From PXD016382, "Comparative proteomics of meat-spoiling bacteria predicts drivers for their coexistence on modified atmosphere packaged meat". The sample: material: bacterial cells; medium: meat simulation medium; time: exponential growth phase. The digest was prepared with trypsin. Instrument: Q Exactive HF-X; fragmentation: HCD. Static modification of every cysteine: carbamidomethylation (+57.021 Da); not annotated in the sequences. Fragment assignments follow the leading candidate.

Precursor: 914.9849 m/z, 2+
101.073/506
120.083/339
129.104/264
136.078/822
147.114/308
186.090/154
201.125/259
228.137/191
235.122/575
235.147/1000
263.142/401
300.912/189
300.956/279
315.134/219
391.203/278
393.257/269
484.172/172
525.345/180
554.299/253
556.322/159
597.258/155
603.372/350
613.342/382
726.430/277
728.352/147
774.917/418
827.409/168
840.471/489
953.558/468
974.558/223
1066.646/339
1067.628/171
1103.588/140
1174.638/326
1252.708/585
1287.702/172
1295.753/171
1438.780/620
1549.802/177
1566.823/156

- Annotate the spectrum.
  m/z 235.147: a2
m/z 136.078: immonium Y
m/z 1438.780: y13
m/z 1252.708: y11
m/z 101.073: immonium Q
m/z 840.471: y7
m/z 953.558: y8
m/z 774.917: y14-H2O^2+
m/z 263.142: b2
m/z 613.342: y5
m/z 1066.646: y9
m/z 120.083: immonium F
m/z 147.114: y1
m/z 391.203: b3
m/z 726.430: y6
m/z 393.257: y3
m/z 129.104: y1-H2O
m/z 315.134: int. QGE
m/z 228.137: int. VQ
m/z 1549.802: y14-NH3
m/z 556.322: y4
m/z 1566.823: y14
m/z 186.090: int. QG

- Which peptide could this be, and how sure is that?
  YVQGEGELLNLGYFVK
How sure: 0.90

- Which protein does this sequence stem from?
  Glycerol dehydrogenase (RAK27_13715, A0AAW9K559, Carnobacterium maltaromaticum), residues 11 to 26.